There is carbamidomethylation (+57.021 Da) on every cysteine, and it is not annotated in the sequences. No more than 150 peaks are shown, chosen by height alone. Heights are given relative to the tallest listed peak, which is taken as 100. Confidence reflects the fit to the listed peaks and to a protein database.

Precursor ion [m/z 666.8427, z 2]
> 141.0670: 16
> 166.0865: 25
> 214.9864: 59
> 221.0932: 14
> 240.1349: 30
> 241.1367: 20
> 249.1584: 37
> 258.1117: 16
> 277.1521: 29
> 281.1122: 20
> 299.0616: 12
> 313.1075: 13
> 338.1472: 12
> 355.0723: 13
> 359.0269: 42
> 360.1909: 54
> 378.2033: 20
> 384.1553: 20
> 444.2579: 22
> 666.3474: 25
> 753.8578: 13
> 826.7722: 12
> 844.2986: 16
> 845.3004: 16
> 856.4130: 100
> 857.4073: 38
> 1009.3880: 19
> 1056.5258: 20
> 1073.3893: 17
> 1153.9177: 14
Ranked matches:
1. YLTVPAEDATPR (fairly high)
Chemical formula: C59H93N15O20 | Calculated mass: 1331.6721 Da | Error: -1.0 ppm | Source protein: ATP synthase subunit b-delta (atpFH, P9WPV3) | Location: 222-233 | Observed mass: 1331.671 Da | Order taken from the database: Y1-L2, P5-D8, A9-R12
Fragment matches:
249.1584	a2+
277.1521	b2+
360.1909	b3-H2O+
378.2033	b3+
444.2579	y4+
856.4130	y8+
1056.5258	y10+

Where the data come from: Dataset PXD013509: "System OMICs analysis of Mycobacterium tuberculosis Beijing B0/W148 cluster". Species of origin: Mycobacterium tuberculosis. Experimental condition: material: cells; medium: Middlebrook 7H9 with OADC; extract: whole-cell lysate, in-gel trypsin digest. The peptides come from proteins digested with trypsin. These spectra were measured on Q Exactive.